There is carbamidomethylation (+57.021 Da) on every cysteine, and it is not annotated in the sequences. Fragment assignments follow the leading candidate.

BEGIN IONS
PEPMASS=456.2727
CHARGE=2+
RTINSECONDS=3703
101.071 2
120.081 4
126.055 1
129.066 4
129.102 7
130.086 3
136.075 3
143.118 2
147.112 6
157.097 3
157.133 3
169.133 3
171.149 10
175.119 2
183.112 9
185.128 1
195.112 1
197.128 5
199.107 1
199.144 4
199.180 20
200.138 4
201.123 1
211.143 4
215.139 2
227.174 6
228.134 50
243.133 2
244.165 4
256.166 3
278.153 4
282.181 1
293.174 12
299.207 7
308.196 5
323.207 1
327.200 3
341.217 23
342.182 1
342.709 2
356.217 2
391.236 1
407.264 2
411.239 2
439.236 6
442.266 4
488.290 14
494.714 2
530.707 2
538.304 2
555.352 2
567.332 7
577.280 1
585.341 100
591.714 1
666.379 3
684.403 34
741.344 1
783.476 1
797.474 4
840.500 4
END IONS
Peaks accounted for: 147.112 = y1 | 278.153 = y2 | 391.236 = y3 | 488.290 = y4 | 585.341 = y5 | 293.174 = y5²⁺ | 684.403 = y6 | 342.709 = y6²⁺ | 783.476 = y7 | 840.500 = y8 | 129.066 = b2 | 228.134 = b3 | 327.200 = b4 | 129.102 = y1-H2O | 130.086 = y1-NH3 | 101.071 = a2 | 200.138 = a3 | 299.207 = a4 | 157.097 = internal-GV | 169.133 = internal-VP-CO | 171.149 = internal-VV-CO | 195.112 = internal-PP | 197.128 = internal-VP | 199.144 = internal-VV | 211.143 = internal-PL | 256.166 = internal-GVV | 308.196 = internal-PPL | 342.182 = internal-PLM | 407.264 = internal-VPPL | 439.236 = internal-PPLM
Best match: AGVVPPLMK
Confidence in the match: very high, 99%
Close rivals: -
Formula: C42H74N10O10S; Share of listed intensity explained: 72%; Bond coverage: 8 of 8; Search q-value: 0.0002; Order not shown by the fragments: none

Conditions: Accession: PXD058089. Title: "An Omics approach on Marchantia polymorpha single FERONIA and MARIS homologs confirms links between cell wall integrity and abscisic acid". This sample is of Marchantia polymorpha origin. Experimental condition: run type: fraction series; material: thallus with rhizoids; pooled conditions: Tak-1, Tak-2, Mpfer-1, Mpmri-1; extract: strong cation exchange fractionation; fraction: SCX fraction 6. Protein digestion was performed with trypsin. The mass spectrometer used was Q Exactive Plus, with HCD as the fragmentation method.